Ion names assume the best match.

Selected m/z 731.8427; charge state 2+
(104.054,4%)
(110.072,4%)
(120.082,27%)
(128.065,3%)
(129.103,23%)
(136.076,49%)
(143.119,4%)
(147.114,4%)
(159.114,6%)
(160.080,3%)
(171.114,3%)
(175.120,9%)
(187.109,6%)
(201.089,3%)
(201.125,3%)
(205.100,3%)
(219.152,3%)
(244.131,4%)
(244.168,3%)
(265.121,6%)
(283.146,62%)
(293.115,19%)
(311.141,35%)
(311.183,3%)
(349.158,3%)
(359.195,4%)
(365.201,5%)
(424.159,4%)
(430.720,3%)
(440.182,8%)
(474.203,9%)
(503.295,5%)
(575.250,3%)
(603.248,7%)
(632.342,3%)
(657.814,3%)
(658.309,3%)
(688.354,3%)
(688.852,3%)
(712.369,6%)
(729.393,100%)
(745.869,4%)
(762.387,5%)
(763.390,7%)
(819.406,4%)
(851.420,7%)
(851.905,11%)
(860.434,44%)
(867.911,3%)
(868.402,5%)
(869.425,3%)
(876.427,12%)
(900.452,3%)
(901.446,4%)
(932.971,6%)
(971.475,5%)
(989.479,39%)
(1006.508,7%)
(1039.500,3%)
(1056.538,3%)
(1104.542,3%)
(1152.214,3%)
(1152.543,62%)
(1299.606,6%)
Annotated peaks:
- 175.120: y1+ +R
- 503.295: y4+ +NTI
- 632.342: y5+ +E
- 729.393: y6+ +P
- 365.201: y6++
- 860.434: y7+ +M
- 430.720: y7++
- 989.479: y8+ +E
- 1152.543: y9+ +Y
- 1299.606: y10+ +F
- 311.141: b2+ +YF
- 474.203: b3+ +Y
- 603.248: b4+ +E
- 712.369: y6-NH3+
- 971.475: y8-H2O+
- 283.146: a2+
- 575.250: a4+
- 265.121: internal-YE-CO
- 293.115: internal-YE
- 424.159: internal-YEM
- 440.182: internal-FYE
- 104.054: immonium M
- 120.082: immonium F
- 136.076: immonium Y
Candidate: YFYEMPENTIR - very high
Modifications: none; Molecular formula: C67H95N15O20S; Calculated mass: 1461.6599 Da; Precursor mass error: +7.5 ppm; Explained intensity: 73%; Protein match: Menaquinol oxidoreductase (C3Y92_18540, A0A4P6HUG8); Location: 423-433

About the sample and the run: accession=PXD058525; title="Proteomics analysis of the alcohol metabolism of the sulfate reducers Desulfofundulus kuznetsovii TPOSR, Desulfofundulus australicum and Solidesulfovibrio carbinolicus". The digestion used trypsin. Instrument: Orbitrap Exploris 480 (fragmentation by HCD).